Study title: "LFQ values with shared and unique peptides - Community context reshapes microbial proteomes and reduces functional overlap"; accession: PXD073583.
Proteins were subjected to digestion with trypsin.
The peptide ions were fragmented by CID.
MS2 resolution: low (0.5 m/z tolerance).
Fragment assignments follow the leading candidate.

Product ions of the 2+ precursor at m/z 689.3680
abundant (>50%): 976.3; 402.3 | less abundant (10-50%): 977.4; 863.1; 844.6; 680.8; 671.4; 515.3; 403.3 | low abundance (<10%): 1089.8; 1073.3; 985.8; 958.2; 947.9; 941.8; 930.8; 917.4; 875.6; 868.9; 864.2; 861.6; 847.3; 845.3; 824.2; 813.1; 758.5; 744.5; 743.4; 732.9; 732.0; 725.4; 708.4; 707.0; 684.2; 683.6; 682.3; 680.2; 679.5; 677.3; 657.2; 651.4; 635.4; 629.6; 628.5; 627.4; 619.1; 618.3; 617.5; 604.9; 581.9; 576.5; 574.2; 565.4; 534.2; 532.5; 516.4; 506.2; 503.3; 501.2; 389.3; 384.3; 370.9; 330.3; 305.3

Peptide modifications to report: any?
Negative.

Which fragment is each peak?
y4-18 = 384.3, y4 = 402.3, a5 = 506.2, y5 = 515.3, b5 = 534.2, b6 = 635.4, y7-18 = 725.4, y7 = 743.4, y8 = 844.6, b8 = 863.1, b8+i = 864.2, b9 = 976.3, b9+i = 977.4

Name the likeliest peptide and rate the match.
AAYDLTDLLPGTK (99%)

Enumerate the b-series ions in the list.
b5, b6, b8 and b9.

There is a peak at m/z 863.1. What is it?
Ion: b8. m/z: 863.1. Corresponds to the first 8 residues (AAYDLTDL), charge 1+.

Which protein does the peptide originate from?
Putative aldouronate transport system substrate-binding protein (SAMN02745229_03502, A0A1M6DBY3, Butyrivibrio fibrisolvens), residues 141 to 153.